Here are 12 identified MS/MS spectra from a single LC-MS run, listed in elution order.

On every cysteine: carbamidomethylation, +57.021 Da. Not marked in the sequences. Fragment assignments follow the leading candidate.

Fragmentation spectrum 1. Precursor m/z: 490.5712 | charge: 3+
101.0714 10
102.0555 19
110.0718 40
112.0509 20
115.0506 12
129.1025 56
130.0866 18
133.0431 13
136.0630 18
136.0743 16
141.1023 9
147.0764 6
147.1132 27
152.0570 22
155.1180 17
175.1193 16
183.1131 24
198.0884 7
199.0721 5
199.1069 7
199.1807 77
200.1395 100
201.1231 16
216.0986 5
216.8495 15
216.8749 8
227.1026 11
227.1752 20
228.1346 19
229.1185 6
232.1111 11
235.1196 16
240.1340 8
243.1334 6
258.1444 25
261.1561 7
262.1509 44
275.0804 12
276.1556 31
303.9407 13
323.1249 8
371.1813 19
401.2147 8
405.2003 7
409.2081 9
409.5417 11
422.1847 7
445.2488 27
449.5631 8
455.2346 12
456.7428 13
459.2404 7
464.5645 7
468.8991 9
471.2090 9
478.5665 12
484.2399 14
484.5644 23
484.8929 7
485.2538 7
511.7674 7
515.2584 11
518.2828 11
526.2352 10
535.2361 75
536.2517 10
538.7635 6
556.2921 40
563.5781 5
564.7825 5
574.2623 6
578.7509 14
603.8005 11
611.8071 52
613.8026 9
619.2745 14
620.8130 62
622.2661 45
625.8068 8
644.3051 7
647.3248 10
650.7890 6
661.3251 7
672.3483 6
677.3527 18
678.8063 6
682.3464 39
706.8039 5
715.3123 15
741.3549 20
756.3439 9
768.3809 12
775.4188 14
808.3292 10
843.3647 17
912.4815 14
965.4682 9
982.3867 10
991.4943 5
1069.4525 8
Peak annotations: 175.1193: y1, 262.1509: y2, 619.2745: y5, 756.3439: y6, 843.3647: y7, 422.1847: y7^2, 1069.4525: y9, 535.2361: y9^2, 578.7509: y10^2, 622.2661: y11^2, 678.8063: y12^2, 227.1752: b2, 965.4682: b9, 526.2352: y9-H2O^2, 538.7635: b10-NH3^2, 199.1807: a2, 484.5644: p-H2O^3, 484.8929: p-NH3^3, 101.0714: imm(Q), 102.0555: imm(E), 110.0718: imm(H)
Peptide matches:
  LISSPESHNQDSR - very strong, 99%
Error: +0.8 ppm; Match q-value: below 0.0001; Organism: Mus musculus
Further peaks fit a co-eluting peptide: NLEAQHKELEEK/3 at m/z 489.92, with 147.1132: y1, 228.1346: b2, 276.1556: y2, 405.2003: y3, 518.2828: y4, 647.3248: y5, 775.4188: y6, 912.4815: y7

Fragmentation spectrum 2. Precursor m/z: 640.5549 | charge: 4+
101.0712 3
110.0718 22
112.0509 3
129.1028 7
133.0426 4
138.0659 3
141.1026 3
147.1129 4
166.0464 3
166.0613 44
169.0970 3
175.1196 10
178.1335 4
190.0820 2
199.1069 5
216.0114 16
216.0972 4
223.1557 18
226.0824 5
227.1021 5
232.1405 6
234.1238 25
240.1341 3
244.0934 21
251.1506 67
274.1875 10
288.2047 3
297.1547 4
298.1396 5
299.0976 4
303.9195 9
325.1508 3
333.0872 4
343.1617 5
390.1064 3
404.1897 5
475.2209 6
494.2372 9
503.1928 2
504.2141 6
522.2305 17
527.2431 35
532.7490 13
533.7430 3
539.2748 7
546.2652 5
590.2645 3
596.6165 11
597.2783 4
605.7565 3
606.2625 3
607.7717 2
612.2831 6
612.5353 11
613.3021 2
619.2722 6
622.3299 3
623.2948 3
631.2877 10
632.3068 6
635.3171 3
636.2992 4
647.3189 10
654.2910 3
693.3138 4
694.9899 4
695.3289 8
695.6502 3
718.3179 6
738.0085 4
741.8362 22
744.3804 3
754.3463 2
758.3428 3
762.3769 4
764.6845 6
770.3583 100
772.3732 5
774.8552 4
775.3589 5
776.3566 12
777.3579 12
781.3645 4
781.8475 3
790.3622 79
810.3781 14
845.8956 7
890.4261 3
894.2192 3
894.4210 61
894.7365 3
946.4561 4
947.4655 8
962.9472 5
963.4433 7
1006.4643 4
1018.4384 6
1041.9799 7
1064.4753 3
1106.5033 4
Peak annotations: 175.1196: y1, 274.1875: y2, 1064.4753: y8, 532.7490: y8^2, 590.2645: y9^2, 654.2910: y10^2, 718.3179: y11^2, 774.8552: y12^2, 810.3781: y13^2, 845.8956: y14^2, 894.4210: y15^2, 596.6165: y15^3, 962.9472: y16^2, 1006.4643: y17^2, 1041.9799: y18^2, 694.9899: y18^3, 1106.5033: y19^2, 738.0085: y19^3, 770.3583: y20^3, 612.2831: y21^4, 251.1506: b2, 635.3171: b6, 772.3732: b7, 223.1557: a2, 744.3804: a7, 636.2992: p-NH3^4, 141.1026: int PA-CO, 169.0970: int PA, 199.1069: int PE-CO, 216.0972: int QD-CO, 227.1021: int PE, 240.1341: int PAA, 244.0934: int QD, 298.1396: int PEA, 522.2305: int PEASH, 101.0712: imm(Q), 110.0718: imm(H), 133.0426: imm(C(cam)), 612.5353: y21^4 iso1, 695.3289: y18^3 iso1, 775.3589: y12^2 iso1, 963.4433: y16^2 iso1
Peptide matches:
  IHPEASHPAAIQQDSCEEREVR - very strong, 99%
Error: -1.1 ppm; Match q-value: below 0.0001; Organism: Mus musculus

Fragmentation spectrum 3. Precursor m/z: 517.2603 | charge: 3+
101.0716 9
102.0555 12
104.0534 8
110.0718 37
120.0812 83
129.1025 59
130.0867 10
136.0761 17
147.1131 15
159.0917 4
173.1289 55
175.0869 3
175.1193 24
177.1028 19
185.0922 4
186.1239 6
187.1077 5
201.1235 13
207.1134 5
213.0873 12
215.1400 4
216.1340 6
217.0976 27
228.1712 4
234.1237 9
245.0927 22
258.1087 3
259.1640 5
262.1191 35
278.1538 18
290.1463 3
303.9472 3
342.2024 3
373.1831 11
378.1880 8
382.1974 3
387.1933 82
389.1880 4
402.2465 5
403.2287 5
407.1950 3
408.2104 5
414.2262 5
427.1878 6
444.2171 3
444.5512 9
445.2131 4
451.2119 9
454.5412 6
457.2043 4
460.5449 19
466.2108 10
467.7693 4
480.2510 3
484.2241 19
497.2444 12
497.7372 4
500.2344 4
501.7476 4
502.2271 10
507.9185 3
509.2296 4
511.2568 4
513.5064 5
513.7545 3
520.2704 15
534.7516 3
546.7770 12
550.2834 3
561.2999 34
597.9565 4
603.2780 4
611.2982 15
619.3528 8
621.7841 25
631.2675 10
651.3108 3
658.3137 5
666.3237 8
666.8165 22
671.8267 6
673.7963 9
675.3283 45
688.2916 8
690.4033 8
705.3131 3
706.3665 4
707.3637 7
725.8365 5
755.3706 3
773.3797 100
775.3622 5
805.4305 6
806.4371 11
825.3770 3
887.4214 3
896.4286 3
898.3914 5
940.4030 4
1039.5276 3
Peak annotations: 175.1193: y1, 259.1640: y4^2, 382.1974: y6^2, 497.2444: y8^2, 546.7770: y9^2, 611.2982: y10^2, 675.3283: y11^2, 201.1235: b2, 666.3237: y11-H2O^2, 666.8165: y11-NH3^2, 173.1289: a2, 511.2568: p-H2O^3, 101.0716: imm(Q), 102.0555: imm(E), 104.0534: imm(M)
Peptide matches:
  TVQEVTEMDSVRR - very strong, 99%
Error: +1.6 ppm; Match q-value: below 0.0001; Organism: Mus musculus
Further peaks fit a co-eluting peptide: GFYDKDSSGWSSSK/3 at m/z 517.56, with 147.1131: y1, 408.2104: y4, 651.3108: y6, 825.3770: y8, 940.4030: y9

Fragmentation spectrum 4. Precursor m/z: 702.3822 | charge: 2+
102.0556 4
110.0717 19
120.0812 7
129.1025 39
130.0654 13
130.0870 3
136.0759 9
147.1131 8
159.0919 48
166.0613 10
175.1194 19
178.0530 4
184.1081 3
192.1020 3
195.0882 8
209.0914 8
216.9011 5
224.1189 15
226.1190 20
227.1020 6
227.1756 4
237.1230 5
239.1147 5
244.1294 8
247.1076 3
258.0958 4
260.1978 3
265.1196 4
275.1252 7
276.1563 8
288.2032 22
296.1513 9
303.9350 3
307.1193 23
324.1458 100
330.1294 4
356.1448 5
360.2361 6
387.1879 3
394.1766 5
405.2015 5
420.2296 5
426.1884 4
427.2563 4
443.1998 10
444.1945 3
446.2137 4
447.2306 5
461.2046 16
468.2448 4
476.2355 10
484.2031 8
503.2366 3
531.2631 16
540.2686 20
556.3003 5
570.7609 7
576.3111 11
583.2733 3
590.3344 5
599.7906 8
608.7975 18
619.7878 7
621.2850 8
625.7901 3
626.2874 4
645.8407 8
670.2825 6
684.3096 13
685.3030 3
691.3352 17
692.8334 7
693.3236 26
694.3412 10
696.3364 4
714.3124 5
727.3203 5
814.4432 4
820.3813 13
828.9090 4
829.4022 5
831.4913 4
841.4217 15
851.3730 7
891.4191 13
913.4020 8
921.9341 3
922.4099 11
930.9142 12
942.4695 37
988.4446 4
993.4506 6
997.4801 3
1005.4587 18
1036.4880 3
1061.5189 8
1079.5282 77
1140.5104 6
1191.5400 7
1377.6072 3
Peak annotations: 147.1131: y1, 260.1978: y2, 420.2296: y3, 590.3344: y5, 645.8407: y11^2, 814.4432: b7, 129.1025: y1-H2O, 130.0870: y1-NH3, 102.0556: imm(E)
Peptide matches:
  ISEDKQLAVCLK - strong, 90%
Error: +0.6 ppm; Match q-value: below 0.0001; Organism: Mus musculus
Further peaks fit a co-eluting peptide: DKPEEQWWNAEDSEGKR/3 at m/z 701.99, with 175.1194: y1, 244.1294: b2, 360.2361: y3, 576.3111: y5, 691.3352: y6, 820.3813: y7, 891.4191: y8, 913.4020: b7, 1005.4587: y9, 1191.5400: y10

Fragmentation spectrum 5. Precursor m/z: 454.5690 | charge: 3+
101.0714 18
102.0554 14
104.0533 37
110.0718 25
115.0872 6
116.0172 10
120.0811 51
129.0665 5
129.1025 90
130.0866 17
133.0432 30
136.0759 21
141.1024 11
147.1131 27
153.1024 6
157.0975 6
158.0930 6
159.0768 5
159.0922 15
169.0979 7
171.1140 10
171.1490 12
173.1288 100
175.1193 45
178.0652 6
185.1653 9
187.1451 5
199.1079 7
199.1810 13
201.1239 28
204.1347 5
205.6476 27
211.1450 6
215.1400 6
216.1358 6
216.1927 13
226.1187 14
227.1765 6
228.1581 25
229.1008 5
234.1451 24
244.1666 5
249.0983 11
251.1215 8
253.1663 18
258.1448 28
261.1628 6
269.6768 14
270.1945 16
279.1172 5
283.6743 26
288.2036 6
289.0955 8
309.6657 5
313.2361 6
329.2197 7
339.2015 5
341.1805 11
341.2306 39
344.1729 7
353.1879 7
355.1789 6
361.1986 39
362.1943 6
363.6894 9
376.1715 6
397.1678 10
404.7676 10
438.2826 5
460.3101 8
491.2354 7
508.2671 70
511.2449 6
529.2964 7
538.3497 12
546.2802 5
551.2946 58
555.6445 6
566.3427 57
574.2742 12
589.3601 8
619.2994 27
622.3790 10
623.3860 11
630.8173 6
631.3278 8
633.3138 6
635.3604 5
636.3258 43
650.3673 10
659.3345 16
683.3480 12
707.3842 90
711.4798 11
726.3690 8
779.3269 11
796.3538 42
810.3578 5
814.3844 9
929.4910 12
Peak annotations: 175.1193: y1, 361.1986: y2, 508.2671: y3, 636.3258: y4, 796.3538: y5, 270.1945: b2, 341.2306: b3, 438.2826: b4, 566.3427: b5, 283.6743: b5^2, 726.3690: b6, 363.6894: b6^2, 158.0930: y1-NH3, 344.1729: y2-NH3, 491.2354: y3-NH3, 619.2994: y4-NH3, 779.3269: y5-NH3, 253.1663: b2-NH3, 355.1789: b6-NH3^2, 313.2361: a3, 538.3497: a5, 101.0714: imm(Q), 120.0811: imm(F), 133.0432: imm(C(cam)), 159.0922: imm(W)
Peptide matches:
  LRAPQCQFWR - very strong, 99%
Error: +2.1 ppm; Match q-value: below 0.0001; Organism: Mus musculus

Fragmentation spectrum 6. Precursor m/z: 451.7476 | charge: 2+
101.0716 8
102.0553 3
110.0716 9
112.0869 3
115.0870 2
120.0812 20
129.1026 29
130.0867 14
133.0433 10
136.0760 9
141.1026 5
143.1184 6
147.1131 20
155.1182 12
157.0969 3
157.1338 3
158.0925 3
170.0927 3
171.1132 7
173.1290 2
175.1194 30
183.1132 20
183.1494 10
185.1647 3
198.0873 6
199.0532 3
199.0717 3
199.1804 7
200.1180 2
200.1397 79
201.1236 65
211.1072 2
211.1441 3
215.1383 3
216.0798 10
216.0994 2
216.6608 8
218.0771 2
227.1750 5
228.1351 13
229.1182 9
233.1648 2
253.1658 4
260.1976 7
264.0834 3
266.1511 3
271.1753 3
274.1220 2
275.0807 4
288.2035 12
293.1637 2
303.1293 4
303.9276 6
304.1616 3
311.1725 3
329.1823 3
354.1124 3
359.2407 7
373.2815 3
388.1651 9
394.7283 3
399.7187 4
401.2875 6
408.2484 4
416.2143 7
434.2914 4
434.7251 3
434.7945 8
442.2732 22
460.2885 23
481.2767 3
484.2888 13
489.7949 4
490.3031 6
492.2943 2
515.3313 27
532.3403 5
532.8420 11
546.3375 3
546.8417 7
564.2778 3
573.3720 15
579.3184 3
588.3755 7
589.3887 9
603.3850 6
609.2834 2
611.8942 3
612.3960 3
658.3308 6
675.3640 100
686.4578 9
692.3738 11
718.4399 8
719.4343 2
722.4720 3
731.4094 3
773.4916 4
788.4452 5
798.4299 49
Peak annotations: 175.1194: y1, 288.2035: y2, 401.2875: y3, 515.3313: y4, 675.3640: y5, 788.4452: y6, 394.7283: y6^2, 228.1351: b2, 388.1651: b3, 158.0925: y1-NH3, 271.1753: y2-NH3, 658.3308: y5-NH3, 211.1072: b2-NH3, 200.1397: a2, 112.0869: imm(R-NH3), 133.0433: imm(C(cam))
Peptide matches:
  NLCNLLR - very strong, 99%
Error: +0.3 ppm; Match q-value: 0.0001; Organism: Mus musculus
Further peaks fit a co-eluting peptide: QSLLTAIR/2 at m/z 451.28, with 216.0994: b2, 329.1823: b3, 359.2407: y3, 460.2885: y4, 573.3720: y5, 686.4578: y6, 773.4916: y7

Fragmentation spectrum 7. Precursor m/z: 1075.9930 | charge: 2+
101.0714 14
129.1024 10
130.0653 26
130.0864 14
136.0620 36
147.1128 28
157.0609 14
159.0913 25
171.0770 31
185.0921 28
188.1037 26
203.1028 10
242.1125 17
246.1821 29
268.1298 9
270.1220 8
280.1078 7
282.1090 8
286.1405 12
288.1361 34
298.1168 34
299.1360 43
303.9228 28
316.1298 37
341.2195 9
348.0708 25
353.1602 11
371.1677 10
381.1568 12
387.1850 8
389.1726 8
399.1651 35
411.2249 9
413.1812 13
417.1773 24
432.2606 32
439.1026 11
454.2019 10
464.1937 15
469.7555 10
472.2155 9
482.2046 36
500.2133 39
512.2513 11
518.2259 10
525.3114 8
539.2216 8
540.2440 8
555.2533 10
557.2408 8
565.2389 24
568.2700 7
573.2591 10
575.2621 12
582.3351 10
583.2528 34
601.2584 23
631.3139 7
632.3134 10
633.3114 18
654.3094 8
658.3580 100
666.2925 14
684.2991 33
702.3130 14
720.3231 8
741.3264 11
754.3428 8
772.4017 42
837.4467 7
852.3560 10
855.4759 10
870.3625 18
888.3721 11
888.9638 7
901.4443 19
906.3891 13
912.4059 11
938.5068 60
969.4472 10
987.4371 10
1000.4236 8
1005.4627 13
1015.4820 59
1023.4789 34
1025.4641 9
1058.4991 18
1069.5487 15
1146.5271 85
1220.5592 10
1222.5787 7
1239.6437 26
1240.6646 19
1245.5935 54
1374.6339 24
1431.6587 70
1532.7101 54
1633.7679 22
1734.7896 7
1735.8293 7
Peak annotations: 147.1128: y1, 246.1821: y2, 432.2606: y3, 658.3580: y5, 772.4017: y6, 901.4443: y7, 1015.4820: y8, 1146.5271: y9, 1245.5935: y10, 1374.6339: y11, 1431.6587: y12, 1532.7101: y13, 1633.7679: y14, 1734.7896: y15, 316.1298: b2, 417.1773: b3, 518.2259: b4, 720.3231: b6, 906.3891: b8, 1005.4627: b9, 129.1024: y1-H2O, 130.0864: y1-NH3, 298.1168: b2-H2O, 399.1651: b3-H2O, 500.2133: b4-H2O, 601.2584: b5-H2O, 702.3130: b6-H2O, 888.3721: b8-H2O, 987.4371: b9-H2O, 288.1361: a2, 185.0921: int TT-H2O, 203.1028: int TT, 268.1298: int GEV-H2O, 286.1405: int GEV, 413.1812: int PEW, 512.2513: int PEWV, 159.0913: imm(W)
Peptide matches:
  EWTTTTGEVMNENPEWVK - very strong, 99%
Error: +4.1 ppm; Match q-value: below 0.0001; Organism: Mus musculus

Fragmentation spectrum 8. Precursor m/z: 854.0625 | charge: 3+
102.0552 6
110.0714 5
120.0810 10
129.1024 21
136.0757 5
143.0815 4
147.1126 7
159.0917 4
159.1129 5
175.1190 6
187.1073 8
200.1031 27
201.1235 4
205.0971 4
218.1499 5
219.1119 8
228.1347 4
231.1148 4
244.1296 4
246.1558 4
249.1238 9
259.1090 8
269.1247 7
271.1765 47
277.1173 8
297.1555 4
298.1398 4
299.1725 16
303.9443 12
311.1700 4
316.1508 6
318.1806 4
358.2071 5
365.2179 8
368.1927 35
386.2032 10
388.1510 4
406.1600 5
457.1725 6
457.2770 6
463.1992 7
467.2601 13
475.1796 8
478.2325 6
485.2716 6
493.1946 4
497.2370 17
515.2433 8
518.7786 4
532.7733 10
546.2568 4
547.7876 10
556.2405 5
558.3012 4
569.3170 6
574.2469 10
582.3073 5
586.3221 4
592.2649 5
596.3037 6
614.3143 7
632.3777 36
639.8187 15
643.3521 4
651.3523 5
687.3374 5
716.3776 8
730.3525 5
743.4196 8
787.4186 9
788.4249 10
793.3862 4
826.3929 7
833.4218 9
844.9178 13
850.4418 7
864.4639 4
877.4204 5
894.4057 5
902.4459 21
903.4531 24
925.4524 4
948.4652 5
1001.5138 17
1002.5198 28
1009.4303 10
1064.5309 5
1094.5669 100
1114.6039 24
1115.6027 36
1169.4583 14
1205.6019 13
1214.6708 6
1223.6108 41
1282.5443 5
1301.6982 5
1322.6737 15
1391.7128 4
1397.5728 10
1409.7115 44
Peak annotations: 147.1126: y1, 478.2325: y4, 894.4057: y7, 1009.4303: y8, 1169.4583: y9, 1282.5443: y10, 1397.5728: y11, 864.4639: b8, 1064.5309: b10, 532.7733: b10^2, 582.3073: b11^2, 639.8187: b12^2, 1391.7128: b13, 129.1024: y1-H2O, 102.0552: imm(E), 110.0714: imm(H), 159.0917: imm(W)
Peptide matches:
  DEHGKLLAEAVDLCDTWEAMEK - strong, 90%
Error: +1.4 ppm; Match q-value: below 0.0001; Organism: Mus musculus
Further peaks fit a co-eluting peptide: EFESVLVDAFSHVAR/2 at m/z 853.43, with 175.1190: y1, 246.1558: y2, 277.1173: b2, 406.1600: b3, 493.1946: b4, 569.3170: y5, 592.2649: b5, 787.4186: y7, 902.4459: y8, 1001.5138: y9, 1114.6039: y10

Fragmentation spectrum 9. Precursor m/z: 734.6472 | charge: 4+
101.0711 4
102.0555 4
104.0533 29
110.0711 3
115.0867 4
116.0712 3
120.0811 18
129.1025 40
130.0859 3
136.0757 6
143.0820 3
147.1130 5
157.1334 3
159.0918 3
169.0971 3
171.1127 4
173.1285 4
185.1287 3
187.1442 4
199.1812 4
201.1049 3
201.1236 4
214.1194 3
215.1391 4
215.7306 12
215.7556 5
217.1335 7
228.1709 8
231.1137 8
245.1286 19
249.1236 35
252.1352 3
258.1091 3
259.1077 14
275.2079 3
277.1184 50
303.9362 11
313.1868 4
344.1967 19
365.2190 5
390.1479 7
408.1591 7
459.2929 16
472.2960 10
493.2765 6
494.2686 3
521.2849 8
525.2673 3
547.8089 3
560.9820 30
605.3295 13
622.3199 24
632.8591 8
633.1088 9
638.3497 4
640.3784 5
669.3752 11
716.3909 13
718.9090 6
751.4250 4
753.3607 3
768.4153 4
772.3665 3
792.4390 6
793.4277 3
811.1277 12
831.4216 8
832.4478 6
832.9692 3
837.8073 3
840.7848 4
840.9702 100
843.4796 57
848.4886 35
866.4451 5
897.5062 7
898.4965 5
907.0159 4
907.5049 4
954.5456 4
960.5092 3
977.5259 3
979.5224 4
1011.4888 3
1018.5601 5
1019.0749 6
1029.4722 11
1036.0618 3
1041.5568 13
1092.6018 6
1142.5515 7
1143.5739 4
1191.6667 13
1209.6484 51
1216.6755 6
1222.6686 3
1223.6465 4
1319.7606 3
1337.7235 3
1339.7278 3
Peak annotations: 147.1130: y1, 275.2079: y2, 459.2929: y4, 716.3909: y6, 831.4216: y7, 1041.5568: y9, 521.2849: y9^2, 1209.6484: y11, 605.3295: y11^2, 669.3752: y12^2, 718.9090: y13^2, 792.4390: y14^2, 840.9702: y15^2, 560.9820: y15^3, 897.5062: y16^2, 811.1277: y22^3, 843.4796: y23^3, 632.8591: y23^4, 277.1184: b2, 408.1591: b3, 772.3665: b7, 1029.4722: b9, 1142.5515: b10, 129.1025: y1-H2O, 130.0859: y1-NH3, 259.1077: b2-H2O, 390.1479: b3-H2O, 102.0555: a1, 249.1236: a2, 169.0971: int PA, 171.1127: int GL, 217.1335: int PF-CO, 228.1709: int VK, 245.1286: int PF, 252.1352: int PPG, 258.1091: int QE, 313.1868: int PSK, 344.1967: int PFV, 365.2190: int PPGL, 493.2765: int PPGLQ, 525.2673: int PGLQE, 622.3199: int PPGLQE, 638.3497: int PGLQEL, 640.3784: int PFVKPA, 101.0711: imm(Q), 104.0533: imm(M), 120.0811: imm(F), 633.1088: y23^4 iso1
Peptide matches:
  EFMPPGLQELIPFVKPAPIDQEPSKK - very strong, 99%
Error: +1.1 ppm; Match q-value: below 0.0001; Organism: Mus musculus

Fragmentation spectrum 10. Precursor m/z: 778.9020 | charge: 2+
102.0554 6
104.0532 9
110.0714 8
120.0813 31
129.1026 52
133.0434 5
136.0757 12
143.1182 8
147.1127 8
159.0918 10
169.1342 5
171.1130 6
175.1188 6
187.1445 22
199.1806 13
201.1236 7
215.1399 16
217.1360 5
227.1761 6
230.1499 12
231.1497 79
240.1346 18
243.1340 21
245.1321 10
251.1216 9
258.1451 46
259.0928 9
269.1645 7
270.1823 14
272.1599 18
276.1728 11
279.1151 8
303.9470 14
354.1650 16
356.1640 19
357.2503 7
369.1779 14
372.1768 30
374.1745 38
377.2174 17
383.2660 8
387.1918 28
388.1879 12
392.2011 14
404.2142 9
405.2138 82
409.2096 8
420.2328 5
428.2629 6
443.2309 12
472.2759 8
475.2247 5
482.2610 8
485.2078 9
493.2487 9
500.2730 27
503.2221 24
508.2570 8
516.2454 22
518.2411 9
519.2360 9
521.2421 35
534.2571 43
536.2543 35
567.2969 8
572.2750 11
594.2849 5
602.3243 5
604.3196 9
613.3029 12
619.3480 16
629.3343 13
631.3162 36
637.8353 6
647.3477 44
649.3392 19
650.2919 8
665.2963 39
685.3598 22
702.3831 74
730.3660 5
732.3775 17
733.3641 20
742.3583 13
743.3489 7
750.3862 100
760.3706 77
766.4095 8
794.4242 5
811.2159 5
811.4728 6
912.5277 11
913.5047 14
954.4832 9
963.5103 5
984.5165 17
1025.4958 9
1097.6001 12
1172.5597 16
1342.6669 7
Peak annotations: 147.1127: y1, 420.2328: y3, 567.2969: y4, 1025.4958: y8, 1172.5597: y9, 1342.6669: y11, 215.1399: b2, 272.1599: b3, 129.1026: y1-H2O, 187.1445: a2, 120.0813: imm(F), 133.0434: imm(C(cam))
Peptide matches:
  TLGIFANCIFCLK - strong, 90%
Error: +0.2 ppm; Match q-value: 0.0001; Organism: Mus musculus

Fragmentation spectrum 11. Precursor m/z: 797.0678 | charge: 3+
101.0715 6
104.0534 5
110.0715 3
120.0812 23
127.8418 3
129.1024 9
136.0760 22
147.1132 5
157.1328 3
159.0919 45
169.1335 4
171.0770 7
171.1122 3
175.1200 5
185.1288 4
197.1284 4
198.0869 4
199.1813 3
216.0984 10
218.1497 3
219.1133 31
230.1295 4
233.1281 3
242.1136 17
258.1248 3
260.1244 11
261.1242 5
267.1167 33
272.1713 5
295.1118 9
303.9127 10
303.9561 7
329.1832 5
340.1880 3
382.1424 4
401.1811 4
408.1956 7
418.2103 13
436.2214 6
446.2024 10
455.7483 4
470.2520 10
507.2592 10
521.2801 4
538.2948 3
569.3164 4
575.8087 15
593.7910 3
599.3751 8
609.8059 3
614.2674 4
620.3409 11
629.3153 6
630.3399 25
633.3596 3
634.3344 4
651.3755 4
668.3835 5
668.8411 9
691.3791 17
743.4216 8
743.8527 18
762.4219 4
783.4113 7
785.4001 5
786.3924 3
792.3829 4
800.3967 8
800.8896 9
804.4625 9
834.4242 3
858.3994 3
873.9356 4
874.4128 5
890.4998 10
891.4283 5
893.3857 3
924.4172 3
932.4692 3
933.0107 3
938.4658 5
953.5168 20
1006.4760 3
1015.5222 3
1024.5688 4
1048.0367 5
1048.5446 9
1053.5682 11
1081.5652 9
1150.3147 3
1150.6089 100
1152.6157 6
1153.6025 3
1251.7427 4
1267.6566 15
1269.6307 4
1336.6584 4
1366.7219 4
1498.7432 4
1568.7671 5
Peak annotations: 175.1200: y1, 470.2520: y4, 569.3164: y5, 668.3835: y6, 783.4113: y7, 953.5168: y9, 1081.5652: y10, 1267.6566: y11, 634.3344: y11^2, 1366.7219: y12, 1048.0367: y20^2, 295.1118: b2, 382.1424: b3, 874.4128: b9-H2O, 267.1167: a2, 242.1136: int SGP, 101.0715: imm(Q), 104.0534: imm(M), 110.0715: imm(H), 136.0760: imm(Y), 159.0919: imm(W), 1048.5446: y20^2 iso1
Peptide matches:
  YMSSGPVVAMVWQGLDVVHASR - very strong, 99%
Error: +4.1 ppm; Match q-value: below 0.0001; Organism: Mus musculus

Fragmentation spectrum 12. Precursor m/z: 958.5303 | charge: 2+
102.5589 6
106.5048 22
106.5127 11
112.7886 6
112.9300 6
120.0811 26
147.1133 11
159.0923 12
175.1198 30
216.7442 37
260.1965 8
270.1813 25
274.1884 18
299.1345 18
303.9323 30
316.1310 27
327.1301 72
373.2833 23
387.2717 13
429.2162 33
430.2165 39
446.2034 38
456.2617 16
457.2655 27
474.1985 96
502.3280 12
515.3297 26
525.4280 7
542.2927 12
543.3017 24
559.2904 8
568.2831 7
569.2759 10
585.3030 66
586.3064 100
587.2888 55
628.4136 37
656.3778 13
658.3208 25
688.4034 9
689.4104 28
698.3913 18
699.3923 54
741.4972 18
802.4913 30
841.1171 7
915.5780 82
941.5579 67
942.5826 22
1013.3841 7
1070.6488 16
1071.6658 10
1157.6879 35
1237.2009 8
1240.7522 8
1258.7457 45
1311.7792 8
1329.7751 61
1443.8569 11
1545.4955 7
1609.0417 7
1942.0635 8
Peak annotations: 175.1198: y1, 274.1884: y2, 387.2717: y3, 515.3297: y4, 628.4136: y5, 741.4972: y6, 1070.6488: y9, 1157.6879: y10, 1258.7457: y11, 1329.7751: y12, 327.1301: b4, 474.1985: b5, 587.2888: b6, 658.3208: b7, 569.2759: b6-H2O, 299.1345: a4, 446.2034: a5, 559.2904: a6, 120.0811: imm(F)
Peptide matches:
  [-17.0265]-QSGAFLATSESLILQLVR - very strong, 99%
Error: +2.4 ppm; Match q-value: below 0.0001; Organism: Mus musculus

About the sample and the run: Species sampled: Mus musculus. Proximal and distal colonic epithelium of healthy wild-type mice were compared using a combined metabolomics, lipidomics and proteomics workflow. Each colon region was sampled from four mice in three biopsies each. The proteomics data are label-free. Sample conditions: genotype: wild type; health: healthy. Cleavage enzyme: trypsin. The peptide ions were fragmented by HCD; the mass spectrometer was Q Exactive HF-X.